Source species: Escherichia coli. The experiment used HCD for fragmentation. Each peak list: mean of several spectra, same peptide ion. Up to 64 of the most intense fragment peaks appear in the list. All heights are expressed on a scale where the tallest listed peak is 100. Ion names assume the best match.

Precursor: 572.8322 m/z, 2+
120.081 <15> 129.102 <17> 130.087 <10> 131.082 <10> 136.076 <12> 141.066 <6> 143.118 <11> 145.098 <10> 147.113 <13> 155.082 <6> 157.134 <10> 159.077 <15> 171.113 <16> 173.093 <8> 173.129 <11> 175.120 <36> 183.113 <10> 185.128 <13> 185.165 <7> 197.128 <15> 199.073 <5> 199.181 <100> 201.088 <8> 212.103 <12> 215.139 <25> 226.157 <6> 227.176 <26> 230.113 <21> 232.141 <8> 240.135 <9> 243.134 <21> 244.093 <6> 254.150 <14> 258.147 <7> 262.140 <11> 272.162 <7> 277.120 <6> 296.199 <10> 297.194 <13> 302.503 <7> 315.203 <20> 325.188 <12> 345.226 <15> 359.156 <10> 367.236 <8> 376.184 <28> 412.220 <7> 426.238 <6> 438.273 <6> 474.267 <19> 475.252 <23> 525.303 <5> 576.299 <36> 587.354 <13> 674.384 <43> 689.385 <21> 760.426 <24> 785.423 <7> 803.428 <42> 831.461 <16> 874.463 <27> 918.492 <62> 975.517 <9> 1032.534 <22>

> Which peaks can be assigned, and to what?
129.102 is y1-H2O, 130.087 is y1-NH3, 147.113 is y1, 199.181 is a2, 212.103 is int SAA-H2O, 227.176 is b2, 230.113 is int SAA, 254.150 is int LSA-H2O, 262.140 is y2, 272.162 is int LSA, 296.199 is b3-H2O, 359.156 is y3-NH3, 367.236 is b4-H2O, 376.184 is y3, 438.273 is b5-H2O, 475.252 is y4, 576.299 is y5, 689.385 is y6, 760.426 is y7, 831.461 is y8, 918.492 is y9

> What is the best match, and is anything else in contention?
1. LLSAAITVNDK (99%)